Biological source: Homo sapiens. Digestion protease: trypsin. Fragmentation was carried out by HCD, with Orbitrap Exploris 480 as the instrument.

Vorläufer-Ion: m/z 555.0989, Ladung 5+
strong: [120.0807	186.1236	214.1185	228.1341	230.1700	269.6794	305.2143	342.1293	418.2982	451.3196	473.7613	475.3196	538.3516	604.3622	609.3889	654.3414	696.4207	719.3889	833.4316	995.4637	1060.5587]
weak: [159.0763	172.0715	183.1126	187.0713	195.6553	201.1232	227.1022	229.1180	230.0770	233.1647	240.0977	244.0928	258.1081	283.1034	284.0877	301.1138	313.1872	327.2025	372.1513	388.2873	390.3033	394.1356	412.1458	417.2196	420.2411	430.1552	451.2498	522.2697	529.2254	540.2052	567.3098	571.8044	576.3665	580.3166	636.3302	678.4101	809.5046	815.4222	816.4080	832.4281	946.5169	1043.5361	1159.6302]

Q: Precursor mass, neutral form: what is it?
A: It is 2770.458 Da, since (m/z − 1.00728) × 5 gives that value.

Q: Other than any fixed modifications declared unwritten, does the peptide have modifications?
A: Yes - a TMTpro tag on the N-terminus and a TMTpro tag on K20.

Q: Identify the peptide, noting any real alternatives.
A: [TMTpro]-LGEDNINVVEGNEQFISASK[TMTpro] - very strong

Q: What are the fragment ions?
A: 451.32 -> y1 | 538.35 -> y2 | 269.68 -> y2^2+ | 609.39 -> y3 | 696.42 -> y4 | 809.50 -> y5 | 418.30 -> b1 | 475.32 -> b2 | 604.36 -> b3 | 719.39 -> b4 | 833.43 -> b5 | 946.52 -> b6 | 1060.56 -> b7 | 1159.63 -> b8 | 678.41 -> y4-H2O | 815.42 -> b5-H2O | 816.41 -> b5-NH3 | 1043.54 -> b7-NH3 | 390.30 -> a1 | 576.37 -> a3 | 159.08 -> SA internal | 172.07 -> GN internal | 183.11 -> IS-H2O internal | 186.12 -> NV-CO internal | 187.07 -> GE internal | 201.12 -> IS internal | 214.12 -> NV internal | 228.13 -> NI internal | 229.12 -> VE internal | 230.08 -> DN internal | 240.10 -> EQ-H2O internal | 244.09 -> NE internal | 258.11 -> EQ internal | 283.10 -> EGN-H2O internal | 301.11 -> EGN internal | 313.19 -> NVV internal | 327.20 -> INV internal | 372.15 -> NEQ internal | 430.16 -> EGNE internal | 120.08 -> imm(F) | 305.21 -> tag ion

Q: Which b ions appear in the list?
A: b1, b2, b3, b4, b5, b6, b7 and b8.

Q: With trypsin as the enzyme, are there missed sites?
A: No, none.